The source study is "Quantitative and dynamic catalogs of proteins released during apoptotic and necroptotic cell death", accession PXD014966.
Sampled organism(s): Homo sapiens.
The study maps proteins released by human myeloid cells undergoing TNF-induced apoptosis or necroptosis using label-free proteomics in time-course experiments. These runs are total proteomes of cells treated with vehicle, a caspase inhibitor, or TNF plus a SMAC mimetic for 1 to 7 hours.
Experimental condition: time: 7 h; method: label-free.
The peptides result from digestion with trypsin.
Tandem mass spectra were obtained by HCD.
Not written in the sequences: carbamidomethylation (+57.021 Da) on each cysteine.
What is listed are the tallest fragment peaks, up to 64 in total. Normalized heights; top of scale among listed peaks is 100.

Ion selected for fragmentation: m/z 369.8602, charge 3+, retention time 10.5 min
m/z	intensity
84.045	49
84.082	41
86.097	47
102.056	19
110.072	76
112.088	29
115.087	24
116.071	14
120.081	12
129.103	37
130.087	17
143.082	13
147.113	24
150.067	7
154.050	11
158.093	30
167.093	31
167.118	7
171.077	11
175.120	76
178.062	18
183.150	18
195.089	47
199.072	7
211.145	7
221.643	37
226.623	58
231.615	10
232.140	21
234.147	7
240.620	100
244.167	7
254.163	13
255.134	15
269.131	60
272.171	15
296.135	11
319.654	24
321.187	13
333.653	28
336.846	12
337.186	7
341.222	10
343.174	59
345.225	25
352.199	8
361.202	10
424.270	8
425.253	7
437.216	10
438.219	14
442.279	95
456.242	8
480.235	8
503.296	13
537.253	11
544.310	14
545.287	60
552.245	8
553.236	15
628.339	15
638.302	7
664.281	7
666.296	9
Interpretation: RADHGEPIGR (0.99)
Mods: none | Molecular formula: C45H74N18O15 | Precursor mass error: +0.6 ppm | Intensity explained: 61% | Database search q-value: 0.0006 | Source protein: Heat shock protein HSP 90-beta (HSP90AB1, P08238) | Taxon: Homo sapiens | Observed mass: 1106.559 Da | Termini: one end was not made by the enzyme
Peaks accounted for: imm(E-18) at 84.045 | imm(L/I) at 86.097 | imm(E) at 102.056 | imm(H) at 110.072 | imm(R-17) at 112.088 | y1-17 at 158.093 | HG-28 internal at 167.093 | y1 at 175.120 | PI-28 internal at 183.150 | HG internal at 195.089 | PI internal at 211.145 | y4(2+) at 221.643 | b4-18(2+) at 231.615 | y2 at 232.140 | b4(2+) at 240.620 | b5(2+) at 269.131 | b6(2+) at 333.653 | b3 at 343.174 | y3 at 345.225 | y4-18 at 424.270 | y4-17 at 425.253 | y4 at 442.279 | b4 at 480.235 | b5 at 537.253 | y6 at 628.339 | a6 at 638.302 | b6 at 666.296